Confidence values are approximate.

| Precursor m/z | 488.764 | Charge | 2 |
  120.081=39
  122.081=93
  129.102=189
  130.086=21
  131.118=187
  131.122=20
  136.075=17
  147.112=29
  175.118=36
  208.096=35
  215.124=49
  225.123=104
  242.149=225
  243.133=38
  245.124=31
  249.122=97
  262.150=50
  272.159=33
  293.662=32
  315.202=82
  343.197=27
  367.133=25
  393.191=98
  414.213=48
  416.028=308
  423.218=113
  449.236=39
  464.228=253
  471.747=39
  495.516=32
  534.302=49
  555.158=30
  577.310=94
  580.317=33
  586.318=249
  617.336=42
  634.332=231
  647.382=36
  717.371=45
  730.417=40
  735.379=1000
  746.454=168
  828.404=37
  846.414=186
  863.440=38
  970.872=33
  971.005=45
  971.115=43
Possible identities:
1. LQTGLAMSR (confidence 0.99)
Mods: none; Formula: C40H73N13O13S; Intensity explained: 55%; Residues whose order the peaks leave open: none
Annotation:
y7 735.379
y4 464.228
y6 634.332
b2 242.149
y8-NH3 846.414
y8-H2O++ 423.218
b2-NH3 225.123
y3 393.191
y5 577.310
a3 315.202
y2 262.150
y7-H2O 717.371
y8 863.440
y1 175.118
int TGL 272.159
y2-NH3 245.124
b3 343.197

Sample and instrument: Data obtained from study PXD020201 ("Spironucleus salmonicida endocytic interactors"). The sample comes from Spironucleus salmonicida. The study looks at the endocytic system of Giardia lamblia and related metamonads, including clathrin heavy chain (CHC) and light chain across lineages. For Spironucleus salmonicida, HA-tagged CHC interactors were identified by native (non-cross-linked) co-immunoprecipitation, with co-IPs from non-transgenic wild-type parasites as controls. Sample details: extract: native anti-HA co-immunoprecipitation eluate. Cleaved with trypsin. Mass spectrometer used: Orbitrap Fusion Lumos.